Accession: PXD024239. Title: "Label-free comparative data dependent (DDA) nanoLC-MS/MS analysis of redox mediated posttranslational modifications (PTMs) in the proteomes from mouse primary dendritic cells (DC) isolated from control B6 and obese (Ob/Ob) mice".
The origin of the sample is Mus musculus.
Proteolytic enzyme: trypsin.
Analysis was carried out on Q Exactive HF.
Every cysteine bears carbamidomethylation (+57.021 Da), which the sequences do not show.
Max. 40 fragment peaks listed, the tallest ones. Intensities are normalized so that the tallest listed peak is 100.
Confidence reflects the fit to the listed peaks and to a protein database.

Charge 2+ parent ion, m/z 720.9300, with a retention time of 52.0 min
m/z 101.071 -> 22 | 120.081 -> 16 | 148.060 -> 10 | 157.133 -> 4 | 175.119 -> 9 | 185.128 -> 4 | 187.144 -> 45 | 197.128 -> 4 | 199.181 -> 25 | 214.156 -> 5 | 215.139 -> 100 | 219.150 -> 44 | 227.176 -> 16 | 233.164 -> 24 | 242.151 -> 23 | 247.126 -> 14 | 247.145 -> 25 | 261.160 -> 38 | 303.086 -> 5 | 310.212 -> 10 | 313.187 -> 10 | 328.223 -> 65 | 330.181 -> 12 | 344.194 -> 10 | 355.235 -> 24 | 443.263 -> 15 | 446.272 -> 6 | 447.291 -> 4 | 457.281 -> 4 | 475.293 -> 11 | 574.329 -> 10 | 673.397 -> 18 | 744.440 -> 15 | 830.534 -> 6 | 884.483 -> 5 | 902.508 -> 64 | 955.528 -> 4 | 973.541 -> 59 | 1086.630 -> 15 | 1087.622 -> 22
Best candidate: ILQLAGTAVQGLTR (99%)
Theoretical neutral mass: 1439.8460 Da; Error: -0.4 ppm; Intensity explained: 39%; Backbone bonds with an ion: 9 of 13; From protein: Pro-interleukin-16 (Il16, O54824); Species: Mus musculus; Observed mass: 1439.845 Da
Peak annotations:
m/z 101.071 -> 22 imm Q | 120.081 -> 16 ? | 148.060 -> 10 ? | 157.133 -> 4 ? | 175.119 -> 9 y1 | 185.128 -> 4 ? | 187.144 -> 45 ? | 197.128 -> 4 ? | 199.181 -> 25 a2 | 214.156 -> 5 ? | 215.139 -> 100 ? | 219.150 -> 44 ? | 227.176 -> 16 b2 | 233.164 -> 24 ? | 242.151 -> 23 internal LAG | 247.126 -> 14 ? | 247.145 -> 25 ? | 261.160 -> 38 ? | 303.086 -> 5 ? | 310.212 -> 10 ? | 313.187 -> 10 internal QLA | 328.223 -> 65 ? | 330.181 -> 12 ? | 344.194 -> 10 ? | 355.235 -> 24 b3 | 443.263 -> 15 ? | 446.272 -> 6 y4 | 447.291 -> 4 ? | 457.281 -> 4 ? | 475.293 -> 11 ? | 574.329 -> 10 y5 | 673.397 -> 18 y6 | 744.440 -> 15 y7 | 830.534 -> 6 ? | 884.483 -> 5 y9-H2O | 902.508 -> 64 y9 | 955.528 -> 4 y10-H2O | 973.541 -> 59 y10 | 1086.630 -> 15 y11 | 1087.622 -> 22 ?